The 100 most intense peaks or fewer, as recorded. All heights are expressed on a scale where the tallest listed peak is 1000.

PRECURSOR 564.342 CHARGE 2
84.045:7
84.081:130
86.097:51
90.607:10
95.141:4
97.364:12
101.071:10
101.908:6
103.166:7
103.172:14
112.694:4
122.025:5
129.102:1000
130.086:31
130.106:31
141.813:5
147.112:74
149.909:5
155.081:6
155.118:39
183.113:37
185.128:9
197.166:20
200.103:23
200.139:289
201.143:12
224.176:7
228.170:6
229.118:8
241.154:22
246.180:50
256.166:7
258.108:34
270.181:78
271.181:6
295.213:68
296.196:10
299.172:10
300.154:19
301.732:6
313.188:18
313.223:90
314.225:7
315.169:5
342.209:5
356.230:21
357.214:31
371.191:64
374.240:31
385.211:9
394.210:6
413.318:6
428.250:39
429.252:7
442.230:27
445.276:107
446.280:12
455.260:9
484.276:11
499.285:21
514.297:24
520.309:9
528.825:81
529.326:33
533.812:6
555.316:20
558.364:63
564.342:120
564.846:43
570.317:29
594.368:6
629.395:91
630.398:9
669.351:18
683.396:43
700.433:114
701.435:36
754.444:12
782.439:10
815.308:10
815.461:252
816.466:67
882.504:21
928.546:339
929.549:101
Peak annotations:
mz,ion
129.102,y1-H2O
928.546,y9
200.139,b2
815.461,y8
84.081,immonium K-NH3
564.342,precursor++
700.433,y7
445.276,y4
929.549,y9 iso1
629.395,y6
313.223,b3
528.825,y10++
147.112,y1
295.213,b3-H2O
816.466,y8 iso1
371.191,int. LDAA
558.364,y5
86.097,immonium L/I
246.180,y2
564.846,precursor++ iso1
428.250,b4
183.113,b2-NH3
701.435,y7 iso1
258.108,int. DAA
529.326,y10++ iso1
130.106,y1-H2O iso1
357.214,y3-NH3
130.086,y1-NH3
374.240,y3
570.317,b6
200.103,int. AQ
356.230,y3-H2O
499.285,b5
882.504,b9
300.154,int. LDA
313.188,int. IAQ
754.444,b8
446.280,y4 iso1
201.143,b2 iso1
101.071,immonium Q
299.172,int. AQV
296.196,b3-NH3
185.128,int. AI
520.309,y10-NH3++
630.398,y6 iso1
229.118,int. LD
256.166,int. AAI
314.225,b3 iso1
84.045,immonium Q-NH3
429.252,b4 iso1
228.170,y2-H2O
342.209,b7++
Top candidate: AKLDAAIAQVK - 0.99
Chemical formula: C50H90N14O15; Intensity explained: 89%; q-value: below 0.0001; Measured neutral mass: 1126.669 Da; Residues the ladder does not order: none

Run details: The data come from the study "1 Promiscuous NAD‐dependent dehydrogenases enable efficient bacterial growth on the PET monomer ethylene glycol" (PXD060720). The sample was prepared from Paracoccus denitrificans SD1. Sample conditions: material: cells. Enzymatic digestion was performed using trypsin. Run on Orbitrap Exploris 480, fragmented with HCD.